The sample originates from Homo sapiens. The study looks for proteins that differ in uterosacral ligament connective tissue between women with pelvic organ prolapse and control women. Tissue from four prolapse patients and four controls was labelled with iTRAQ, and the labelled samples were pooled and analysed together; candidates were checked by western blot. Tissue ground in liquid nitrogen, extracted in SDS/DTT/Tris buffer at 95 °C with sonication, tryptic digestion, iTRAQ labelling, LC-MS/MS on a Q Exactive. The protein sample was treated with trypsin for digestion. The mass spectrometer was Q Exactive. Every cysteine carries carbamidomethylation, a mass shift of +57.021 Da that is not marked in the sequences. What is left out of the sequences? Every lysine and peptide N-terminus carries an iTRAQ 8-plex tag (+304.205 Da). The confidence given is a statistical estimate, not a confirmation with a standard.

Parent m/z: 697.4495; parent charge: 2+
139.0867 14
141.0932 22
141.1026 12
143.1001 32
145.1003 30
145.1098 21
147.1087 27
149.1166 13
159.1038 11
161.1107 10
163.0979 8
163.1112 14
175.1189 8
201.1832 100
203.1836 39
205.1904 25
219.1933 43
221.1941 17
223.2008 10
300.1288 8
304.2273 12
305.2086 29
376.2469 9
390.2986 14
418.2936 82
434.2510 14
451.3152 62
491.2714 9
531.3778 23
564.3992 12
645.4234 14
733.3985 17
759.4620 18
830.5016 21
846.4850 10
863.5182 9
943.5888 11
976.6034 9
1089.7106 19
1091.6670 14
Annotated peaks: 451.3152 is y1, 564.3992 is y2, 863.5182 is y5, 976.6034 is y6, 418.2936 is b1, 531.3778 is b2, 645.4234 is b3, 759.4620 is b4, 830.5016 is b5, 943.5888 is b6, 390.2986 is a1, 300.1288 is int(NNA), 305.2086 is intact tag
Interpretation: LINNAIK (about even); or LLNNAIK (about even)
I/L variants: identical fragment masses.
Observed mass: 1392.884 Da